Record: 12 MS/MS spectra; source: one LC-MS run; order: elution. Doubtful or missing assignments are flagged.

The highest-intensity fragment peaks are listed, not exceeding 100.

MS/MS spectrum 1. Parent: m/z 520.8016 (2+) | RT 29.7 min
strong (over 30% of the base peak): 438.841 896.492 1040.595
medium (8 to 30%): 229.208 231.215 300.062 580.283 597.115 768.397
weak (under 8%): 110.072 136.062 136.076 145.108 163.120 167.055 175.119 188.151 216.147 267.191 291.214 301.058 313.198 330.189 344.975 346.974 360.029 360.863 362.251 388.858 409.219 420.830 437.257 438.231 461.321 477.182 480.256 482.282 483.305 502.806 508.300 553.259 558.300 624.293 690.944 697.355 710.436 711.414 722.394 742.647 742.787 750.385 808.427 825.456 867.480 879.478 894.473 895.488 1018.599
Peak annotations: 145.108 = intact tag; 188.151 = a1; 216.147 = b1; 291.214 = y1; 330.189 = b2; 362.251 = y2; 461.321 = y3; 580.283 = b4; 711.414 = y5; 722.394 = a6; 750.385 = b6; 808.427 = y6-NH3; 825.456 = y6; 1040.595 = precursor
Leading candidate: (itraq4)-ANLDVAK(itraq4) with a sodium ion in place of a proton (+21.982 Da); the site is not settled [40%]; alternatively another sequence or form [60%]

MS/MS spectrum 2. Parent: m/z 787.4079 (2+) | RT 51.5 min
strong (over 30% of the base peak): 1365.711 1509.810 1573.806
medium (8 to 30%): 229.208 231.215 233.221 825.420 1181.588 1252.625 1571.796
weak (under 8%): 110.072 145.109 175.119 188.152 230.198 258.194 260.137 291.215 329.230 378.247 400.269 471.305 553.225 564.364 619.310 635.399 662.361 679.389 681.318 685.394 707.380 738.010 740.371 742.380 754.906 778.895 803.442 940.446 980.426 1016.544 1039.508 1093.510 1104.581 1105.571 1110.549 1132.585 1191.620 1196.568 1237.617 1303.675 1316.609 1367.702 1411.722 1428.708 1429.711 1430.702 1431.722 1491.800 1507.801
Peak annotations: 145.109 = intact tag; 230.198 = a1; 258.194 = b1; 291.215 = y1; 329.230 = b2; 378.247 = y2; 400.269 = b3; 471.305 = b4; 685.394 = b6; 742.380 = y6; 778.895 = precursor-NH3++; 825.420 = y7-CH4SO; 940.446 = y8-CH4SO; 1039.508 = y9-CH4SO; 1110.549 = y10-CH4SO; 1181.588 = y11-CH4SO; 1196.568 = b11; 1252.625 = y12-CH4SO; 1316.609 = y12; 1573.806 = precursor
Leading candidate: (itraq4)-LAAAVDM(ox)AAAESK(itraq4) plus a sodium ion in place of a proton (+21.982 Da), site not determined [40%]; alternatively another sequence or form [60%]

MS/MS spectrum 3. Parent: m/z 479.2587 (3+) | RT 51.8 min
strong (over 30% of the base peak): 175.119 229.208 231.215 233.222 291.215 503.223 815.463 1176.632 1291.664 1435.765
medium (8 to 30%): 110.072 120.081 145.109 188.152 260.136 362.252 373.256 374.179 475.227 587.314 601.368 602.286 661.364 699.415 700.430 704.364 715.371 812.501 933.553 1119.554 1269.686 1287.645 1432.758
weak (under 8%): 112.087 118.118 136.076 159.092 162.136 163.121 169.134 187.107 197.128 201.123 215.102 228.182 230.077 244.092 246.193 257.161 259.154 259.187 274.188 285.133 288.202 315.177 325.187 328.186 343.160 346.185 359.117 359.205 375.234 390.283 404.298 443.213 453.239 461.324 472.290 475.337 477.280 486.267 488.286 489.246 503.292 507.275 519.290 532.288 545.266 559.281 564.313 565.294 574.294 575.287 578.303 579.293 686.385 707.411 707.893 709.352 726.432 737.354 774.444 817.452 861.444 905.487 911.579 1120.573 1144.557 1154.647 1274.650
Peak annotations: -
Leading candidate: unassigned

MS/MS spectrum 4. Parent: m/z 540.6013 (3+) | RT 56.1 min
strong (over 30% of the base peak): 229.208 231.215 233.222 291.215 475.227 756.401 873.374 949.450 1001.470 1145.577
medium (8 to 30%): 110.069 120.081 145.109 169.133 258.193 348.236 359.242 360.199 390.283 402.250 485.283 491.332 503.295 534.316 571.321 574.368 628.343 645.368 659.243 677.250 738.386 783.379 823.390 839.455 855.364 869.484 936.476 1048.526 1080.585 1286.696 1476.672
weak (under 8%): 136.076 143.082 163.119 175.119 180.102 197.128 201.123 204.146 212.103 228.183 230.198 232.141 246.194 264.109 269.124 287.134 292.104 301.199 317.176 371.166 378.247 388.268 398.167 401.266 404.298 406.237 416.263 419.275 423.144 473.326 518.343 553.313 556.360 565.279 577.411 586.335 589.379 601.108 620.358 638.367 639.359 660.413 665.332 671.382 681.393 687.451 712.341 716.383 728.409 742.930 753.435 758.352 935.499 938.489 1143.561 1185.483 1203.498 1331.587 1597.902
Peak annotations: -
Leading candidate: no reliable match

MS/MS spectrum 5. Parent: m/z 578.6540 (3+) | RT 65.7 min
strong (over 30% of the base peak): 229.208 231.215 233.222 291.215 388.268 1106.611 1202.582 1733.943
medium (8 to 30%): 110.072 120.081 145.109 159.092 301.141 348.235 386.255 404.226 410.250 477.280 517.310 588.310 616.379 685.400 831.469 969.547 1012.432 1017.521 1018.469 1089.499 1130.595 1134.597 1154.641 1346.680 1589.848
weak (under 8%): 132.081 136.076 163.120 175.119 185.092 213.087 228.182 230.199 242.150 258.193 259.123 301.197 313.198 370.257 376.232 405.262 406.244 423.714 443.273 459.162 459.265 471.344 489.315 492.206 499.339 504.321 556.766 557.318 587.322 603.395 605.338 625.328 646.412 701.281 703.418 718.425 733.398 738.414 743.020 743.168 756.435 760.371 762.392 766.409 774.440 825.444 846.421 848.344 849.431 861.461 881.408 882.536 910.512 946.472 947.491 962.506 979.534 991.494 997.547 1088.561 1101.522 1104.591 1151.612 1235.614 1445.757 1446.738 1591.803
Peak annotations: 110.072 = H immonium; 120.081 = F immonium; 145.109 = intact tag; 230.199 = a1; 242.150 = internal AGL; 258.193 = b1; 291.215 = y1; 370.257 = y2-H2O; 386.255 = b3; 388.268 = y2; 423.714 = y6++; 459.162 = internal SHPD(na); 471.344 = a4; 499.339 = b4; 605.338 = b10++; 646.412 = b5; 846.421 = y6; 1088.561 = y8; 1235.614 = y9; 1346.680 = b11; 1733.943 = precursor
Leading candidate: (itraq4)-LAGLFLESHPDPK(itraq4) plus a sodium ion in place of a proton (+21.982 Da), site not determined [90%]

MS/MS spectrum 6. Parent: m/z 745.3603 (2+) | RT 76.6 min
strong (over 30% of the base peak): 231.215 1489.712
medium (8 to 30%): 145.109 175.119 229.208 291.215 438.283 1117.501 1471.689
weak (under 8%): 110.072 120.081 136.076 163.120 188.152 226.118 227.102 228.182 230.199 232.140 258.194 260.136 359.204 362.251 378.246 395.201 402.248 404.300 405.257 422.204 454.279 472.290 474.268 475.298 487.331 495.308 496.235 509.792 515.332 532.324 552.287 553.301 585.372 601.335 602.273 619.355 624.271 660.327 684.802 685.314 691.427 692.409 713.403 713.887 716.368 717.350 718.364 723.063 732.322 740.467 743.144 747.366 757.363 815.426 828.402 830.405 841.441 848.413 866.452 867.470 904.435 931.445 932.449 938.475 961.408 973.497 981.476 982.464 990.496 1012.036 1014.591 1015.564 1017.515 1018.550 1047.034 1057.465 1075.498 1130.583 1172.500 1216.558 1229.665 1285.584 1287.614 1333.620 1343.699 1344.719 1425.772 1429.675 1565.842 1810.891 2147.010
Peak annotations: 120.081 = F immonium; 145.109 = intact tag; 175.119 = y1; 230.199 = a1; 258.194 = b1; 395.201 = b2; 624.271 = b4; 866.452 = y7; 981.476 = y8; 1489.712 = precursor
Leading candidate: (itraq4)-IDNDWISFSAR with a sodium ion in place of a proton (+21.982 Da) (unlocalised) [40%]; alternatively another sequence or form [60%]

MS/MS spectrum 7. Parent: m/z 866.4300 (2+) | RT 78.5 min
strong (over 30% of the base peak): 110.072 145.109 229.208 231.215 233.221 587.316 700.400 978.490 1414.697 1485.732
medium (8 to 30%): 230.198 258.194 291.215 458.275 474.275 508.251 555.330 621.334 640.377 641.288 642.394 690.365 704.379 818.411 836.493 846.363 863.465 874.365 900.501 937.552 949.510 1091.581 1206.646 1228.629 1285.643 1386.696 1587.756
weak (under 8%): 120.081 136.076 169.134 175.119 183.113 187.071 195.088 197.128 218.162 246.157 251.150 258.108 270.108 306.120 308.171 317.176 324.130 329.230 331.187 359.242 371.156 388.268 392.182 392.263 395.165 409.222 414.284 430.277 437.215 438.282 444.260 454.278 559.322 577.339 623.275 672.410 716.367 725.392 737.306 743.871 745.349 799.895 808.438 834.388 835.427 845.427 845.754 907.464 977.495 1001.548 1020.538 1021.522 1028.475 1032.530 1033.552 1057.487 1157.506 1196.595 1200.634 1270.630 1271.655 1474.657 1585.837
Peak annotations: 110.072 = H immonium; 136.076 = Y immonium; 145.109 = intact tag; 187.071 = internal GE; 195.088 = internal HG; 230.198 = a1; 251.150 = internal LH; 258.108 = internal GEA; 258.194 = b1; 306.120 = internal HGE-H2O; 308.171 = internal LHG; 324.130 = internal HGE; 329.230 = b2; 392.182 = internal LYD; 395.165 = internal HGEA; 430.277 = a3; 437.215 = internal LHGE; 458.275 = b3; 559.322 = a4; 587.316 = b4; 623.275 = y6-H2O; 641.288 = y6; 672.410 = a5; 700.400 = b5; 863.465 = b6; 978.490 = b7; 1091.581 = b8; 1200.634 = a9; 1228.629 = b9; 1285.643 = b10; 1386.696 = a11; 1414.697 = b11; 1474.657 = y13; 1485.732 = b12
Leading candidate: (itraq4)-IAEELYDLHGEAID [99%]

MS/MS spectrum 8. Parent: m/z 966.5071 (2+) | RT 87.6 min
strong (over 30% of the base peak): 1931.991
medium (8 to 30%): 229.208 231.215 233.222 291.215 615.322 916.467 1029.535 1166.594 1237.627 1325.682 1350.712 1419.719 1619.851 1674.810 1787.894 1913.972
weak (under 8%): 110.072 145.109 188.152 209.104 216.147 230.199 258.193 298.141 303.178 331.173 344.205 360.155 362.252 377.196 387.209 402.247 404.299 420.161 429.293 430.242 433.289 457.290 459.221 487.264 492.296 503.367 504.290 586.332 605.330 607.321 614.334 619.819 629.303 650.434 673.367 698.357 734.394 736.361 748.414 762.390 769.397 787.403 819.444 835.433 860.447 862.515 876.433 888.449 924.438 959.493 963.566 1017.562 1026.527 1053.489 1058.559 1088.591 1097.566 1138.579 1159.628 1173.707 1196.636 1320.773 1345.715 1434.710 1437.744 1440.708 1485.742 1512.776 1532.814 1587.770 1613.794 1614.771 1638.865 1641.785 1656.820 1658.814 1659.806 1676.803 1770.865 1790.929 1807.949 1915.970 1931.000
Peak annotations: 145.109 = intact tag; 230.199 = a1; 258.193 = b1; 291.215 = y1; 492.296 = b3; 607.321 = b4; 698.357 = y5; 736.361 = b5; 835.433 = b6; 888.449 = b7-H2O; 1026.527 = y8; 1097.566 = y9; 1196.636 = y10; 1325.682 = y11; 1419.719 = b12; 1440.708 = y12; 1587.770 = y13; 1613.794 = a14; 1641.785 = b14; 1674.810 = y14; 1931.991 = precursor
Leading candidate: (itraq4)-ISFDEVANTLANAEK(itraq4), carrying a sodium ion in place of a proton (+21.982 Da) at an undetermined site [90%]

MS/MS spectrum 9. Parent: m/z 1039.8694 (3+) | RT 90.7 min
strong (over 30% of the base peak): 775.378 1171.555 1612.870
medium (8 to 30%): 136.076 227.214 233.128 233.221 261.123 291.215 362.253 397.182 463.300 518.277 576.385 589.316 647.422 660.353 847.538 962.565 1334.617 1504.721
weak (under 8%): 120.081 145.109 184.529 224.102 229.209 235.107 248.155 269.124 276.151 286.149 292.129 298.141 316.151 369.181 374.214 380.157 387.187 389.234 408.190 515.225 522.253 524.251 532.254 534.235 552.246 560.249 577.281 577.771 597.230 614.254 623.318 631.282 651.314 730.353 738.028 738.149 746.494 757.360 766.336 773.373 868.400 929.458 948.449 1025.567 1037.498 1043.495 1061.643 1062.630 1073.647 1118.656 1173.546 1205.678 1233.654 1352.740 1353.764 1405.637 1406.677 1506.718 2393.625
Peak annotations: 120.081 = F immonium; 136.076 = Y immonium; 145.109 = intact tag; 233.128 = internal PY-CO; 235.107 = internal YA; 248.155 = a1; 261.123 = internal PY; 269.124 = internal PGN; 276.151 = b1; 291.215 = y1; 292.129 = internal QY; 298.141 = internal VN(deam)T-H2O; 316.151 = internal VN(deam)T; 362.253 = y2; 387.187 = internal N(deam)TVA; 389.234 = b2; 397.182 = internal PGNQ; 408.190 = internal PYF; 463.300 = y3; 518.277 = b3; 552.246 = internal PYFSG; 560.249 = internal PGNQY; 576.385 = y4; 589.316 = b4; 631.282 = internal PGNQYA; 647.422 = y5; 651.314 = internal PYFSGV; 660.353 = b5; 746.494 = y6; 775.378 = b6; 847.538 = y7; 929.458 = b8; 962.565 = y8; 1043.495 = b9; 1061.643 = y9; 1118.656 = y10; 1171.555 = b10; 1205.678 = y11; 1334.617 = b11; 1504.721 = b13; 1612.870 = y14
Leading candidate: (itraq4)-MLEAADPGNQYAVPYFSGVN(deam)TVAITAK(itraq4) via the M+1 peak [90%]

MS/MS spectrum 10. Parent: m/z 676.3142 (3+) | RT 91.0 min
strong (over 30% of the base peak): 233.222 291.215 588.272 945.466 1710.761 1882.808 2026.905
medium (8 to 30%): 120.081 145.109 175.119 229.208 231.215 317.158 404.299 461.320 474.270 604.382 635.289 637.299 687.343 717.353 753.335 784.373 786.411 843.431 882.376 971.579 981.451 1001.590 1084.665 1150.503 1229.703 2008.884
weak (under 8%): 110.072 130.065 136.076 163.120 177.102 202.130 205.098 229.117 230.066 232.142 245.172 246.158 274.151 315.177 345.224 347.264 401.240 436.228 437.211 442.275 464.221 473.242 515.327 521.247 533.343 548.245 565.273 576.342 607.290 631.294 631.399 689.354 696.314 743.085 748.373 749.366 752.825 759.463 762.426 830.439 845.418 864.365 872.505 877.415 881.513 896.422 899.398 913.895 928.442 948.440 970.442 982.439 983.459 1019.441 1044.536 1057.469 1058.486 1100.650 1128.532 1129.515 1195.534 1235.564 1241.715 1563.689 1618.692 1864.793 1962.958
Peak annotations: 120.081 = F immonium; 136.076 = Y immonium; 145.109 = intact tag; 175.119 = y1; 202.130 = b1; 317.158 = b2; 436.228 = a3; 464.221 = b3; 521.247 = b4; 635.289 = b5; 637.299 = y5; 748.373 = b6; 784.373 = y6; 882.376 = b7-NH3; 899.398 = b7; 970.442 = b8; 1057.469 = b9; 1128.532 = y9; 1563.689 = y13; 1618.692 = b13; 1710.761 = y14; 2026.905 = precursor
Leading candidate: (itraq4)-GDFGNLEASWFNNAYR and a sodium ion in place of a proton (+21.982 Da), position not fixed by the fragments [90%]

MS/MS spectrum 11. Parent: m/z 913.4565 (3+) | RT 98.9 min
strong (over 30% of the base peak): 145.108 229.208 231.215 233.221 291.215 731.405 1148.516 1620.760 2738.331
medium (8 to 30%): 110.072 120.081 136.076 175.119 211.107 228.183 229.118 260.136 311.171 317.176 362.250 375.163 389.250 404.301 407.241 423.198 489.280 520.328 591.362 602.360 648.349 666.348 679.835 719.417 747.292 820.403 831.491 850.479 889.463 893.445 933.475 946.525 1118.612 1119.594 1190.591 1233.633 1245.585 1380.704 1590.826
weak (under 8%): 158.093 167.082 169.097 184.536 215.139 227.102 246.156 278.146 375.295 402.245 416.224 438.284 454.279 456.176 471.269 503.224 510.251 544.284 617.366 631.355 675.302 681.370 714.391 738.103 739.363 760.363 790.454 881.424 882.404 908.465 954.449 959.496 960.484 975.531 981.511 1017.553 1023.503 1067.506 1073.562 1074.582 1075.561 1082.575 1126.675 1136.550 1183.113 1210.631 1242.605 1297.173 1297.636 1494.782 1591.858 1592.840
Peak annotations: 136.076 = Y immonium; 145.108 = intact tag; 158.093 = y1-NH3; 175.119 = y1; 407.241 = b2; 520.328 = b3; 591.362 = b4; 648.349 = y5; 719.417 = b5; 790.454 = b6; 820.403 = y7; 933.475 = y8; 975.531 = b8
Leading candidate: (itraq4)-YVIAQANADLDSDGNLIGDLVTC(cam)R via the M+1 peak [80%]; alternatively (itraq4)-YVIAQANADLDSDGN(deam)LIGDLVTC(cam)R [5%]; alternatively another sequence or form [15%]
Deamidation and a 13C precursor both add about 1 Da.
Probably mixed in: (itraq4)-DNQEDK(itraq4)EPLFDTADTLIDTLR, charge 3, m/z 913.13; its peaks: 389.250 = y3; 617.366 = y5; 831.491 = y7; 946.525 = y8; 1017.553 = y9; 1233.633 = y11; 1380.704 = y12; 1590.826 = y14

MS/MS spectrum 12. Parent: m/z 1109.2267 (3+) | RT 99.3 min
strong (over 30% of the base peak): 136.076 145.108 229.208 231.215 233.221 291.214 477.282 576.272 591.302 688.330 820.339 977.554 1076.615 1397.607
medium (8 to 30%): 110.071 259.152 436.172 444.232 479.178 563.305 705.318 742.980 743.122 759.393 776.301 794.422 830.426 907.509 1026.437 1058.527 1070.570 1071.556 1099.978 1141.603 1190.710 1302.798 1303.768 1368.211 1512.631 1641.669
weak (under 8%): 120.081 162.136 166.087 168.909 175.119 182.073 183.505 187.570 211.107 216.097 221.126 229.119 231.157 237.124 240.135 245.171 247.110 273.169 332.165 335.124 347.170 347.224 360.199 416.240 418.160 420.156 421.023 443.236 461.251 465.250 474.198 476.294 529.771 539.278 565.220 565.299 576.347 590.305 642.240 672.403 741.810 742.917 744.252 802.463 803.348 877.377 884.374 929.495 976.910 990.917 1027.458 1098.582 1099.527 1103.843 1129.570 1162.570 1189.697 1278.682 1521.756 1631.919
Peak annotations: 110.071 = H immonium; 120.081 = F immonium; 136.076 = Y immonium; 145.108 = intact tag; 240.135 = internal PAA; 245.171 = a1; 273.169 = b1; 291.214 = y1; 332.165 = internal LSM; 416.240 = a3; 444.232 = b3; 477.282 = y3; 563.305 = a4; 576.347 = y4; 591.302 = b4; 759.393 = b6; 794.422 = y6; 830.426 = b7; 907.509 = y7; 929.495 = b8; 1058.527 = b9; 1070.570 = y8; 1129.570 = b10; 1141.603 = y9; 1278.682 = y10
Leading candidate: (itraq4)-QGNFPAAVEAYAAIEQQNHAYLSMVGEK(itraq4) via the M+1 peak [80%]; alternatively (itraq4)-QGNFPAAVEAYAAIEQQN(deam)HAYLSMVGEK(itraq4) [10%]
Deamidation and a 13C precursor both add about 1 Da.

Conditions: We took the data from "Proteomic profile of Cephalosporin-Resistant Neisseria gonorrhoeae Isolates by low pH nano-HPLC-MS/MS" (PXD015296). Source organism: Neisseria gonorrhoeae. Recorded for this sample: material: cells; medium: GC agar; time: 20 h growth; extract: whole-cell lysate, tryptic peptides; itraq channels: reference strain ATCC 49226 (114) and three cephalosporin-resistant clinical isolates (115, 116, 117). Digestion: trypsin. Instrument used: Q Exactive.